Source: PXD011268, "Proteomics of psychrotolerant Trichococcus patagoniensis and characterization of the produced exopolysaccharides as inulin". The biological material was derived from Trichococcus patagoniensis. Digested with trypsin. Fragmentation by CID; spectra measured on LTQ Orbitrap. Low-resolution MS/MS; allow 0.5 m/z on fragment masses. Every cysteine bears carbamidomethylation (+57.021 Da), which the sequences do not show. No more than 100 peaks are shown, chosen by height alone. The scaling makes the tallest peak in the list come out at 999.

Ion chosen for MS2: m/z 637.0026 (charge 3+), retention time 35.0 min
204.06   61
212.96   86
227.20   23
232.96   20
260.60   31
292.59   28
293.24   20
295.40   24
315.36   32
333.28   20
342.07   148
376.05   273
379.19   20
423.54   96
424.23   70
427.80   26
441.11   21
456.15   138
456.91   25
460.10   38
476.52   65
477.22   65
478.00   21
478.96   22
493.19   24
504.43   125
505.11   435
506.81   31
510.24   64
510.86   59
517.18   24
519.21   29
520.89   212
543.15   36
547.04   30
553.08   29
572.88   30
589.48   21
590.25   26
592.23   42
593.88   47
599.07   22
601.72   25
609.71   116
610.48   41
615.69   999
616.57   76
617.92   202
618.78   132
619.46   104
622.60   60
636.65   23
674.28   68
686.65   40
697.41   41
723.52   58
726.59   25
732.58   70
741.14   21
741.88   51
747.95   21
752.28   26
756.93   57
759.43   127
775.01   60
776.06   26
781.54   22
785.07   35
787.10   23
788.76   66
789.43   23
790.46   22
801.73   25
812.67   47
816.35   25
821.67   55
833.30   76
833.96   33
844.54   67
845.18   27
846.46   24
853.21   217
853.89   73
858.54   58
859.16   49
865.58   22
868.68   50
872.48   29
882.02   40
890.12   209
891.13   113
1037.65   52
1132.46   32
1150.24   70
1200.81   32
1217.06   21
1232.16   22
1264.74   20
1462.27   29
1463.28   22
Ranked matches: {"SRLVSMTDM(ox)LNKALEGK": "almost certain, 98%"}
Formula: C79H141N23O27S2 | Theoretical neutral mass: 1907.9809 Da | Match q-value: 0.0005 | Protein's organism: Trichococcus patagoniensis
Fragment annotation: y2 at 204.06; b4 at 456.15; y5 at 517.18; b5 at 543.15; y11-NH3^2+ or y11-H2O^2+ at 609.71; y11^2+ at 617.92; b6 at 674.28; y7 at 759.43; y15^2+ at 833.30; b15^2+ at 853.21; y8 at 872.48; b8 at 890.12; b8 13C at 891.13